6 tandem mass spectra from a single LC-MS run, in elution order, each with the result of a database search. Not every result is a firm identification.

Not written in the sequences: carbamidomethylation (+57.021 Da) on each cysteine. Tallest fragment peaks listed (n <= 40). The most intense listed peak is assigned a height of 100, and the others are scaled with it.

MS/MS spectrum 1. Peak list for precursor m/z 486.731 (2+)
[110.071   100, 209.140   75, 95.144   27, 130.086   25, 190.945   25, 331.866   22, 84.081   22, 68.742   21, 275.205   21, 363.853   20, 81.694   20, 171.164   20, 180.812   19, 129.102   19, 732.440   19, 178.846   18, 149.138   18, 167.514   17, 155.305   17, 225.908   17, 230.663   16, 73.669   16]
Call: unidentified

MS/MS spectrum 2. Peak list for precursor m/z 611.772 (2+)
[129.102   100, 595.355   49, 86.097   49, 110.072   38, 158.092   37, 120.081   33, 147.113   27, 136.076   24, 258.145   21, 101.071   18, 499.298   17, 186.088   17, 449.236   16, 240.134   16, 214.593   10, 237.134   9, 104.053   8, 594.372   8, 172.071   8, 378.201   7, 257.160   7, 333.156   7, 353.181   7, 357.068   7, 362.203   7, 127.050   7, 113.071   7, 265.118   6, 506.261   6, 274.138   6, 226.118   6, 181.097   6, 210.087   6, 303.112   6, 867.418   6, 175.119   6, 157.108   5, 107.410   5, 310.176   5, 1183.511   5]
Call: NGMENDLSSQK
Confidence: probable, 90%
Mods: none
Interpreted peaks:
147.113	y1
362.203	y3
449.236	y4
172.071	b2
303.112	b3
129.102	y1-18
257.160	y2-18
258.145	y2-17
86.097	imm. L/I
101.071	imm. Q
104.053	imm. M

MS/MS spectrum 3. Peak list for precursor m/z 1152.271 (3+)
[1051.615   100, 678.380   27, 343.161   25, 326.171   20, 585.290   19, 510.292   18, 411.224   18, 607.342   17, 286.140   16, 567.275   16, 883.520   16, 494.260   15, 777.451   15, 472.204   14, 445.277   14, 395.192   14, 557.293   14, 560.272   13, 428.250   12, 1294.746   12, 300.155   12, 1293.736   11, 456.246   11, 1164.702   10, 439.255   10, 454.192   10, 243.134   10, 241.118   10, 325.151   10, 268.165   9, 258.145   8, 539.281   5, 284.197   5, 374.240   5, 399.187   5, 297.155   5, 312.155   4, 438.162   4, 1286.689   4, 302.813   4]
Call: unidentified

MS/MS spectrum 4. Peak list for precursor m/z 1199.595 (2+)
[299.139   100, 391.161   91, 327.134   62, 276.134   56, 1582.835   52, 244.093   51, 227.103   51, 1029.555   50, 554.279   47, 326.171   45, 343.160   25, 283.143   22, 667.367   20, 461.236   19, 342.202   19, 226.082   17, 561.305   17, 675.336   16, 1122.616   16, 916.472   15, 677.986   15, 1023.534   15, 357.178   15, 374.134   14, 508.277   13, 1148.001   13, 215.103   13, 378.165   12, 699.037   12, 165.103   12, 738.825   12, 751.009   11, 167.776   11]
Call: YYFQDVPEVLDLLQDVNEAK
Confidence: probable, 90%
Mods: none
Interpreted peaks:
461.236	y4
675.336	y6
916.472	y8
1029.555	y9
1582.835	y14
327.134	b2
299.139	a2
326.171	internal VPE
342.202	internal EVL
343.160	internal QDV
357.178	internal LQD
391.161	internal FQD
554.279	internal PEVLD
667.367	internal PEVLDL

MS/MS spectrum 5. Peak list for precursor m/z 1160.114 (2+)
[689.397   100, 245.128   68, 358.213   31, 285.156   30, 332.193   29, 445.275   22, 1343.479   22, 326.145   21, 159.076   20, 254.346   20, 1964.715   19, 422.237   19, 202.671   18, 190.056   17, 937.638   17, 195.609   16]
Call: LGNISIVDALLDYGADPFIANK
Confidence: possible, 60%
Interpreted peaks:
332.193	y3
445.275	y4
689.397	y6
285.156	b3
358.213	internal PFI

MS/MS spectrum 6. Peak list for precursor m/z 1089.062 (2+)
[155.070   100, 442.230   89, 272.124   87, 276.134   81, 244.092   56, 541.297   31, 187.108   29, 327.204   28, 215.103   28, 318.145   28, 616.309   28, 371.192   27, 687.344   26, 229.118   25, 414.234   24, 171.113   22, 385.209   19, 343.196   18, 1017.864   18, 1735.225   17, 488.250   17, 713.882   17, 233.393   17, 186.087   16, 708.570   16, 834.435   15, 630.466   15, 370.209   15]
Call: no peptide assigned

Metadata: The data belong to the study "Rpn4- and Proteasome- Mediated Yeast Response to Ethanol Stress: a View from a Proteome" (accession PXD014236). This one is from Saccharomyces cerevisiae. Cells lysed by sonication in ProteaseMAX, reduced, alkylated, trypsin digested, desalted on Oasis HLB. Nano LC C18 (120 min gradient) on Q Exactive HF, DDA top 15. The sample: medium: YPD. Digest: trypsin. These spectra were measured on Q Exactive HF.